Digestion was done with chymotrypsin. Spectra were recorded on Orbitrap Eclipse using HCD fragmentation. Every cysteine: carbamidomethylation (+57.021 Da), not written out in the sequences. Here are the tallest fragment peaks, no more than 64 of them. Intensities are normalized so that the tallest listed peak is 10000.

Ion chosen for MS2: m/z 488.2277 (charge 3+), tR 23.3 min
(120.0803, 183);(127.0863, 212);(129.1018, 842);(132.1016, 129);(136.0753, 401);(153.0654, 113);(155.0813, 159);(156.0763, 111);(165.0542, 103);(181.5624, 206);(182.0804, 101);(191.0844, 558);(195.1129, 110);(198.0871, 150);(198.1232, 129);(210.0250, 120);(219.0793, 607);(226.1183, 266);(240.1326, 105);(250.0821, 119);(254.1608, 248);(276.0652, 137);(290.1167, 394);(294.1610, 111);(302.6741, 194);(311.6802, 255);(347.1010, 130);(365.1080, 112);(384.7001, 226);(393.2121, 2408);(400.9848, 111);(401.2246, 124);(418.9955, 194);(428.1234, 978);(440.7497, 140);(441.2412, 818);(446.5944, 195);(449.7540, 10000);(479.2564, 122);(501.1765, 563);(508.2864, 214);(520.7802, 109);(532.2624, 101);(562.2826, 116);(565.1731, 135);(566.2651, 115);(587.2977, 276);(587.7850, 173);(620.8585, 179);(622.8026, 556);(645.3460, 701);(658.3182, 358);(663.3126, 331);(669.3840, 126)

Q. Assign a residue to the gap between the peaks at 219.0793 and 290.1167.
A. A residue mass of 71.0371, that of alanine (A), matches the observed gap of 71.0374.

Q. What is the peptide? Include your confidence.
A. {"M(+15.99)AACDPRHGRYL": "99%"}

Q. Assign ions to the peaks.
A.
| m/z | ion |
|---|---|
| 132.1016 | y1 |
| 136.0753 | imm(Y) |
| 155.0813 | b2-CH4SO |
| 191.0844 | a2 |
| 219.0793 | b2 |
| 226.1183 | b3-CH4SO |
| 254.1608 | int(PR) |
| 276.0652 | int(CD) |
| 290.1167 | b3 |
| 347.1010 | int(ACD) |
| 401.2246 | y6^2 |
| 441.2412 | y7-NH3^2 |
| 449.7540 | y7^2 |
| 501.1765 | b5-CH4SO |
| 508.2864 | y4 |
| 565.1731 | b5 |
| 622.8026 | y10^2 |
| 645.3460 | y5 |
| 658.3182 | y11^2 |

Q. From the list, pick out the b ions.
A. b2, b3 and b5.